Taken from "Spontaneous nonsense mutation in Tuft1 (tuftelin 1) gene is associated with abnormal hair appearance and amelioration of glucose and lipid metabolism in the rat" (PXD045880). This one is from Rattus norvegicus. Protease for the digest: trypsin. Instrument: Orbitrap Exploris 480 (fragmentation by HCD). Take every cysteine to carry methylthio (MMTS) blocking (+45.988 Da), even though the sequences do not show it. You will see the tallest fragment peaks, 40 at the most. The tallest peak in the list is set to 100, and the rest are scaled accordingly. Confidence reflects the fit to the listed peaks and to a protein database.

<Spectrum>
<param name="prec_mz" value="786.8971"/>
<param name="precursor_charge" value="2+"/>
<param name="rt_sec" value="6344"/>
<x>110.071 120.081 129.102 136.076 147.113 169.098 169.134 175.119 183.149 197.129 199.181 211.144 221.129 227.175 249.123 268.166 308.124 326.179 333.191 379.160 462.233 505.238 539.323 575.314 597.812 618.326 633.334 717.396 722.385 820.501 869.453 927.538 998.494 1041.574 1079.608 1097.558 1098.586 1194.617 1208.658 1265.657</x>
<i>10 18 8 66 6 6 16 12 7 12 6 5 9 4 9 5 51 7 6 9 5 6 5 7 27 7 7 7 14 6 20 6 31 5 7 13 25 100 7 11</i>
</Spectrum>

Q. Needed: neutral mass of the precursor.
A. 1571.780 Da, from (m/z − 1.00728) × 2.

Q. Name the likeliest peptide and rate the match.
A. SGYAPVEFFLEGTR
Match probability: 0.90

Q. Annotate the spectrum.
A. 1194.617 (y(10)), 136.076 (Y immonium), 308.124 (b(3)), 998.494 (y(8)), 597.812 (y(10) 2+), 869.453 (y(7)), 120.081 (F immonium), 169.134 (int PV-CO), 722.385 (y(6)), 1097.558 (y(9)), 197.129 (int PV), 175.119 (y(1)), 1265.657 (y(11)), 379.160 (b(4)), 575.314 (y(5)), 633.334 (y(11) 2+), 333.191 (y(3)), 462.233 (y(4))
Apparently also in the isolation window: APVSALPLAPNNLGGGPIVLGGESR (3+, m/z 786.11): 169.098 (b(2)), 268.166 (b(3)), 505.238 (y(5)), 539.323 (b(6)), 618.326 (y(6)), 1041.574 (y(11)), 1098.586 (y(12))